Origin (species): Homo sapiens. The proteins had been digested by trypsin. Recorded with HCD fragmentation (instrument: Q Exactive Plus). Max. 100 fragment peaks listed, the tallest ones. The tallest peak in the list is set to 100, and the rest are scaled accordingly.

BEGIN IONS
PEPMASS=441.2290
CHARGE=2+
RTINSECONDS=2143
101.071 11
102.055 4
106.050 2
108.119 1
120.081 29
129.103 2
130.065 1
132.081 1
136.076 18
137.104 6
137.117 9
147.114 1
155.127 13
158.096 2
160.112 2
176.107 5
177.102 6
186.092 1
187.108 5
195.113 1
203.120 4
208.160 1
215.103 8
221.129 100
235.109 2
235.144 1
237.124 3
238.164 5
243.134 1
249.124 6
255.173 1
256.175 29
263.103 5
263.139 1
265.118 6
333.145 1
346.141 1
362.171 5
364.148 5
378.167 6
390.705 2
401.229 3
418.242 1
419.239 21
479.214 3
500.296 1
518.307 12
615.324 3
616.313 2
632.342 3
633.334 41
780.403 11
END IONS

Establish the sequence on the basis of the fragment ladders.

Precursor record: m/z 441.2290 | charge 2+ | neutral mass 880.443 Da.

y ladder from the C-terminus, baseline water + proton = 19.018:
y1 155.127: +136.109 = K(+8.01)
y2 256.175: +101.048 = T
y3 419.239: +163.064 = Y
y4 518.307: +99.068 = V
y5 633.334: +115.027 = D
y6 780.403: +147.069 = F
Last y -> MH+ (whole peptide): 101.05 = T

Series: b; read from: N-terminus; start: a proton (1.007):
b2 249.124: +248.117 = possibly F + T (order not shown)
b3 364.148: +115.024 = D

Matched to TFDVYTK[Label:13C(6)15N(2)], 880.442 Da calc.

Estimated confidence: very high
Peaks accounted for: 155.127 is y(1), 256.175 is y(2), 419.239 is y(3), 518.307 is y(4), 633.334 is y(5), 780.403 is y(6), 390.705 is y(6)(2+), 249.124 is b(2), 364.148 is b(3), 137.117 is y(1)-H2O, 238.164 is y(2)-H2O, 401.229 is y(3)-H2O, 500.296 is y(4)-H2O, 615.324 is y(5)-H2O, 616.313 is y(5)-NH3, 346.141 is b(3)-H2O, 221.129 is a(2), 187.108 is internal DV-CO, 215.103 is internal DV, 235.109 is internal FD-CO, 235.144 is internal VY-CO, 237.124 is internal YT-CO, 263.103 is internal FD, 263.139 is internal VY, 265.118 is internal YT, 362.171 is internal FDV, 378.167 is internal DVY, 479.214 is internal DVYT, 120.081 is immonium F, 136.076 is immonium Y